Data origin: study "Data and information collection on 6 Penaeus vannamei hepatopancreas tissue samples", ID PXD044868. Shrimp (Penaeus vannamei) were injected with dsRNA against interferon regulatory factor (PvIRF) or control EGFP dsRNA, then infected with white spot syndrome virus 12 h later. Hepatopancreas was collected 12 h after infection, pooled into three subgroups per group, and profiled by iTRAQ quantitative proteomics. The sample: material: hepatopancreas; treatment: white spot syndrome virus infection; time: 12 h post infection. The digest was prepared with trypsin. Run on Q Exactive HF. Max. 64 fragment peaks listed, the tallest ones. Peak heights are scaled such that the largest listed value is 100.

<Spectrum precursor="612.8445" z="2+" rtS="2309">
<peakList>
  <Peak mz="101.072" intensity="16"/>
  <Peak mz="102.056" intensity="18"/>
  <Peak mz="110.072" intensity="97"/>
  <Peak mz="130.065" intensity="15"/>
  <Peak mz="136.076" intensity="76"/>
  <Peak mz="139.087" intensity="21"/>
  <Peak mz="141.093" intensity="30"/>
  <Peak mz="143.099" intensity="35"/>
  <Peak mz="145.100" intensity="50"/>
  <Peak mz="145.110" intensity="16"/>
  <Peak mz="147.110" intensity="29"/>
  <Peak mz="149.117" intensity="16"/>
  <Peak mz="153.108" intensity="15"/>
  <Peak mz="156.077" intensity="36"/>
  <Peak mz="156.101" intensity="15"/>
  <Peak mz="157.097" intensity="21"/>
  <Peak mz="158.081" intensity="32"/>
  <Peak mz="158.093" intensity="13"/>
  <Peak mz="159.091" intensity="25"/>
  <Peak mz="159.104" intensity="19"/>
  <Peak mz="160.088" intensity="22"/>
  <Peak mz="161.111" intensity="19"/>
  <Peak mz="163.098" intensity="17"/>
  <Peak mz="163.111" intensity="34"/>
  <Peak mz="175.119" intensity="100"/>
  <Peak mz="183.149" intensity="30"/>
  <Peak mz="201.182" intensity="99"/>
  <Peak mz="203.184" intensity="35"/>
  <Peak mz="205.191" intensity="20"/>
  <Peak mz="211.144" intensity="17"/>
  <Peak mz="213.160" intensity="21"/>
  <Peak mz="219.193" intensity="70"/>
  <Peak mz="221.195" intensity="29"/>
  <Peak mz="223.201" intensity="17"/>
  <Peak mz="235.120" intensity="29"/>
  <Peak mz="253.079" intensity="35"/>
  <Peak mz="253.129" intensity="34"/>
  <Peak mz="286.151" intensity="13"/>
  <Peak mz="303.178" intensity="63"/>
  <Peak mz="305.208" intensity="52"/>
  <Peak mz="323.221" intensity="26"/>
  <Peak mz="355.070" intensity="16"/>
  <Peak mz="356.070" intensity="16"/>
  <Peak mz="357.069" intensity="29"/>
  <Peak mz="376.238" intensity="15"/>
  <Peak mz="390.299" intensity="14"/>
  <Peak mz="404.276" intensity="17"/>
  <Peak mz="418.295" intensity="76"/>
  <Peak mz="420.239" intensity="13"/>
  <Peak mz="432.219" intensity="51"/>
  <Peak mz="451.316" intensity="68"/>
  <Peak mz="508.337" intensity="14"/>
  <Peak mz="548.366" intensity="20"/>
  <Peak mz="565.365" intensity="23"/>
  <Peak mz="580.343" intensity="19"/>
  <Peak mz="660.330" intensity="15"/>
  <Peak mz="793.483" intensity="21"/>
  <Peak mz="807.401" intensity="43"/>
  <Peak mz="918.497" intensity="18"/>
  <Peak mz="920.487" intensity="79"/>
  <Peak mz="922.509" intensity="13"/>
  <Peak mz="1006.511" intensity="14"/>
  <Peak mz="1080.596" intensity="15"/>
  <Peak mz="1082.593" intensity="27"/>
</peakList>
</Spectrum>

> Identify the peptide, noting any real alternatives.
(+304.21)-LFIDEQR - near certain

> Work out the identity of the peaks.
175.12,y1
303.18,y2
432.22,y3
660.33,y5
807.40,y6
418.30,b1
565.37,b2
793.48,b4
922.51,b5
158.09,y1-NH3
286.15,y2-NH3
390.30,a1
101.07,immonium Q
102.06,immonium E

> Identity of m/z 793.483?
The peak at m/z 793.483 comes from b4, that is, the first 4 residues (LFID), charge 1+.

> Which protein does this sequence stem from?
RuvB-like helicase (C7M84_025409, A0A3R7NA33), residues 666 to 672; number of other genes with the same peptide: 1.